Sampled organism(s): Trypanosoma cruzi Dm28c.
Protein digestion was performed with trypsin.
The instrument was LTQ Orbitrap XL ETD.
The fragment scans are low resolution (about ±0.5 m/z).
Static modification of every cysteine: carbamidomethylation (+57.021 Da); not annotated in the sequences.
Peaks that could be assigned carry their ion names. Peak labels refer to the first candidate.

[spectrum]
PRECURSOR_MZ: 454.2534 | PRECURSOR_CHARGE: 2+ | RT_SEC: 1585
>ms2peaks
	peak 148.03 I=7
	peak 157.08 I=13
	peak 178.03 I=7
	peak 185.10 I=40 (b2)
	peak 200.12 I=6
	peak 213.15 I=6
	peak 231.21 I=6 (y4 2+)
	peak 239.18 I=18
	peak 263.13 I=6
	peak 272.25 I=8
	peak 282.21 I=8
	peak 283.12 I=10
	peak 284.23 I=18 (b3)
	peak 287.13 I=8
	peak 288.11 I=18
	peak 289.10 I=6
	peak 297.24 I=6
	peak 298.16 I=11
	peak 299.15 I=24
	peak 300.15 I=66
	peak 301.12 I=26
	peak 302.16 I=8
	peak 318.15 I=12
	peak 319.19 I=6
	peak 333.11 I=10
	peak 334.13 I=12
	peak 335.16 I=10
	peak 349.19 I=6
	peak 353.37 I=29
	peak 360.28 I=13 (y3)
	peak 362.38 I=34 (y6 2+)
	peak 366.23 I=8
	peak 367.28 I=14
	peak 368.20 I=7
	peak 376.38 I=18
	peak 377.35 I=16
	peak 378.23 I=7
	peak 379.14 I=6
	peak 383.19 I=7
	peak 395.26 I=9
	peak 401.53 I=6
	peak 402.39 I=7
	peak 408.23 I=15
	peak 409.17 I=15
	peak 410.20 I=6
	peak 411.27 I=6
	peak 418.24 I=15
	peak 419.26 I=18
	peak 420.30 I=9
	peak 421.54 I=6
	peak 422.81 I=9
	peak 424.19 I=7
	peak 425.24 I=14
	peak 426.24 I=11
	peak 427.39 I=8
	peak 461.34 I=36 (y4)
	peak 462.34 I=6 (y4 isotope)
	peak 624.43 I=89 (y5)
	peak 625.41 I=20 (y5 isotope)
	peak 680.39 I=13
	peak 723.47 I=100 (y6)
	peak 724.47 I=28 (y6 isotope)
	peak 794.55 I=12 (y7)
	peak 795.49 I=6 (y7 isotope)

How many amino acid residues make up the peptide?
A total of 8 residues.

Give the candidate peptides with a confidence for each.
* IAVYTNAR (0.99)

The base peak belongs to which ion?
Peak at m/z 723.47, assigned y6: the last 6 residues (VYTNAR), charge 1+.

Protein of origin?
H(+)-exporting diphosphatase (TCDM_04844, V5BFF6), residues 205 to 212.